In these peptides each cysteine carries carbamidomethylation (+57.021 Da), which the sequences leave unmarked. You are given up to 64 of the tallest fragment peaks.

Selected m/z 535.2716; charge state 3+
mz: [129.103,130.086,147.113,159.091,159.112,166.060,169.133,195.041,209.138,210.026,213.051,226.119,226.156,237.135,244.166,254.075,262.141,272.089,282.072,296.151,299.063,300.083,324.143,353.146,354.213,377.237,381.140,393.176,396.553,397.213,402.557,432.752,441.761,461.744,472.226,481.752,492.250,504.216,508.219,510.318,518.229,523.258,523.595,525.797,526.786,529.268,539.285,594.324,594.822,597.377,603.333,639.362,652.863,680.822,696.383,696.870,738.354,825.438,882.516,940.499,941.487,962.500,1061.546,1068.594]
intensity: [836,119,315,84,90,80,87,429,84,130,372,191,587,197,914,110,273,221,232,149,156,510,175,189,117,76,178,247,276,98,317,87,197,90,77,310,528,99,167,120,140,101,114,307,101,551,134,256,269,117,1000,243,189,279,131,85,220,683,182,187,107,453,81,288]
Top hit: DN[Ammonia-loss]SVHWERPQKPK, 75%
Precursor neutral mass: 1602.793 Da
Peak identities:
| m/z | ion |
|---|---|
| 129.103 | y1-H2O |
| 130.086 | y1-NH3 |
| 147.113 | y1 |
| 159.091 | W immonium |
| 195.041 | b2-H2O |
| 209.138 | internal-VH-CO |
| 213.051 | b2 |
| 226.119 | internal-PQ |
| 226.156 | y2-H2O |
| 237.135 | internal-VH |
| 244.166 | y2 |
| 272.089 | a3 |
| 282.072 | b3-H2O |
| 296.151 | internal-HW-CO |
| 300.083 | b3 |
| 324.143 | internal-HW |
| 354.213 | internal-PQK |
| 377.237 | y6²⁺ |
| 381.140 | b4-H2O |
| 432.752 | y7-H2O²⁺ |
| 441.761 | y7²⁺ |
| 504.216 | b8²⁺ |
| 510.318 | internal-RPQK |
| 525.797 | y8-H2O²⁺ |
| 529.268 | parent-H2O³⁺ |
| 594.324 | y9-H2O²⁺ |
| 594.822 | y9-NH3²⁺ |
| 597.377 | y5 |
| 603.333 | y9²⁺ |
| 652.863 | y10²⁺ |
| 680.822 | b11²⁺ |
| 696.383 | y11²⁺ |
| 882.516 | y7 |
| 1068.594 | y8 |

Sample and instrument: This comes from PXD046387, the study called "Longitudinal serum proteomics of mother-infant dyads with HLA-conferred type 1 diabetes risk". Species of origin: Homo sapiens. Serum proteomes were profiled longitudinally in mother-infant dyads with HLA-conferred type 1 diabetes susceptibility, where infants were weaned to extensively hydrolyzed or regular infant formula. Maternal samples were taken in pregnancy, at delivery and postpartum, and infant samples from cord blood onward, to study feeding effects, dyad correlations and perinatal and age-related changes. Conditions of this sample: material: cord blood serum; clinical group: HLA-conferred type 1 diabetes risk; time: birth. Proteolysis: trypsin. Spectra were recorded on Q Exactive HF using HCD fragmentation.